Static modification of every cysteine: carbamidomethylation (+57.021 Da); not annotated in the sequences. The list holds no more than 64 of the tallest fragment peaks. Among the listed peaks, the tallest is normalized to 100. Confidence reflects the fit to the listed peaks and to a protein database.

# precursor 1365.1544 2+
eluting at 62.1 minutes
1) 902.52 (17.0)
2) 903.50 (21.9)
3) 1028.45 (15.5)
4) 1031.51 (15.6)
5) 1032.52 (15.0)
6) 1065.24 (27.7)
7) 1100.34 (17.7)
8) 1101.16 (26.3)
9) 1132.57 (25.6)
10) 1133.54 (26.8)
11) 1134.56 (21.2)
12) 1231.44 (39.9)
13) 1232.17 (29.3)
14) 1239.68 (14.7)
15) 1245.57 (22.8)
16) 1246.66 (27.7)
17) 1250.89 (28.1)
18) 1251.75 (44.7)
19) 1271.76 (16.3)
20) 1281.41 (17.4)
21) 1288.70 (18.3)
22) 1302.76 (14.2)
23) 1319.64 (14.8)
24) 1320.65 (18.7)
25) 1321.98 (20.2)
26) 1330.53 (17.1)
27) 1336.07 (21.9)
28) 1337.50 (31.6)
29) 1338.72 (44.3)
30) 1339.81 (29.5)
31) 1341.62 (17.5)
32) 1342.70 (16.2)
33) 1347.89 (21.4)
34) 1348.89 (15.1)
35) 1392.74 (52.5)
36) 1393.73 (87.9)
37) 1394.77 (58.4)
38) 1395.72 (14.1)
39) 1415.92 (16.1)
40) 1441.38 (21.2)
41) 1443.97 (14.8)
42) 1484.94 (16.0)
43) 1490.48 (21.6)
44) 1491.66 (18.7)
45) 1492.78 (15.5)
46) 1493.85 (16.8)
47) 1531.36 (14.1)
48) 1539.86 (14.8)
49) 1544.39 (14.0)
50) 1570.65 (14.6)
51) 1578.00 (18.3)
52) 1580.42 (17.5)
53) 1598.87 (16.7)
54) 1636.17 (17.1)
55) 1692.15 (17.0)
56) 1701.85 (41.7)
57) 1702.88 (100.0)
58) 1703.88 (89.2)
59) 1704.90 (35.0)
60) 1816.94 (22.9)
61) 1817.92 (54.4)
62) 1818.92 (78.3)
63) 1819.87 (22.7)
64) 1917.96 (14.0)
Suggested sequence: TQWDAPDVDPLVFLTEAEDESVPR (0.90)
Formula: C121H181N29O43
Calculated mass: 2728.2868 Da
Explained intensity: 19%
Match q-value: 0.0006
Protein: Uncharacterized protein (CHLRE_06g278142v5, A0A2K3DNZ6)
Position in protein: 476-499
Fragment annotation: 902.52 -> y8, 1028.45 -> b9, 1031.51 -> y9, 1100.34 -> y20++, 1132.57 -> y10, 1245.57 -> y11, 1250.89 -> y22++, 1319.64 -> b12-H2O, 1320.65 -> b12-NH3, 1337.50 -> b12, 1392.74 -> y12, 1701.85 -> y15, 1816.94 -> y16

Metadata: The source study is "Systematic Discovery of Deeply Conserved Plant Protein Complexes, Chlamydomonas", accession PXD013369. Sampled organism(s): Chlamydomonas reinhardtii. Conditions of this sample: run type: fraction series; material: whole cells; fraction: 50. Digestion was done with trypsin. Fragment ions were generated by CID. Fragment m/z values are accurate only to about 0.5.